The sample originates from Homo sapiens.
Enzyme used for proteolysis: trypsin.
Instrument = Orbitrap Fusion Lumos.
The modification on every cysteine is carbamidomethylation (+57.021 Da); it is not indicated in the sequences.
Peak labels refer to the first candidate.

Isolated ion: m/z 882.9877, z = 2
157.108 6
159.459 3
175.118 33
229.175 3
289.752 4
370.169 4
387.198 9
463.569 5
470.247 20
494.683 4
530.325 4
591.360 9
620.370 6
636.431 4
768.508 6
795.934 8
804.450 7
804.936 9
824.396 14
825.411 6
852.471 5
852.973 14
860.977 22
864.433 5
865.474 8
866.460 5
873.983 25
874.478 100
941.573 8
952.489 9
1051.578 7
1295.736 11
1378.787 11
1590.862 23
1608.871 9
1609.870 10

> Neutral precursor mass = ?
1763.961 Da, i.e. (m/z − 1.00728) × 2.

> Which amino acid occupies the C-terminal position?
R = arginine.

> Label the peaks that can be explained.
y1 +R at 175.12, y4 +SAH at 470.25, y7 +PQE at 824.40, y8 +K at 952.49, y9 +V at 1051.58, y12 +ITI at 1378.79, y14 +TE at 1608.87, y14++ at 804.94, b3 +RTE at 387.20, b8 at 941.57, b11 +PQE at 1295.74, b14 +SAH at 1590.86, b14++ at 795.93, y1-H2O at 157.11, b3-NH3 at 370.17, prec-H2O++ at 873.98, prec-NH3++ at 874.48, y14 iso1 at 1609.87

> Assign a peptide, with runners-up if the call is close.
RTEITIVKPQESAHR (prob. 99%)